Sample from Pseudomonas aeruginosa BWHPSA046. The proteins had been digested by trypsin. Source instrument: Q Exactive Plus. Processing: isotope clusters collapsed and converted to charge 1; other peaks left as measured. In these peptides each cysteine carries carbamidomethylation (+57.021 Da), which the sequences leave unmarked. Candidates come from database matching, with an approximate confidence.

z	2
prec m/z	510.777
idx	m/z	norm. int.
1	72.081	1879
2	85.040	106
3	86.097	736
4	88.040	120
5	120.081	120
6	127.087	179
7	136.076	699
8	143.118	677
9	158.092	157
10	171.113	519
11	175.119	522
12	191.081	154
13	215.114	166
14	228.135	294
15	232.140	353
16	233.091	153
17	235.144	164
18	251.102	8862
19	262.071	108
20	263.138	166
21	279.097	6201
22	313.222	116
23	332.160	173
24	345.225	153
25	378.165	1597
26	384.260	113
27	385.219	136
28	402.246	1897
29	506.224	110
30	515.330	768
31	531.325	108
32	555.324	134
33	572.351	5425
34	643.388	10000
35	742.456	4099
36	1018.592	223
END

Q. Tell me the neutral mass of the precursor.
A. That works out to 1019.539 Da: (m/z − 1.00728) × 2.

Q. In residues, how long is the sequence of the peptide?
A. 10 amino acid residues.

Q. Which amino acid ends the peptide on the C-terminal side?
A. R (arginine).

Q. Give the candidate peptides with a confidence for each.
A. DYVAGLGLGR [99%]

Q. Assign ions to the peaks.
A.
ion	m/z
imm(V)	72.08
imm(L/I)	86.10
a1	88.04
imm(Y)	136.08
internal-VA-CO	143.12
y1-NH3	158.09
internal-VA	171.11
y1	175.12
y2-NH3	215.11
internal-VAG	228.14
y2	232.14
internal-YV-CO	235.14
a2	251.10
internal-YV	263.14
b2	279.10
y3	345.23
b3	378.17
y4-NH3	385.22
y4	402.25
b5	506.22
y5	515.33
y6-NH3	555.32
y6	572.35
y7	643.39
y8	742.46

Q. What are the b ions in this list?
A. b2, b3 and b5.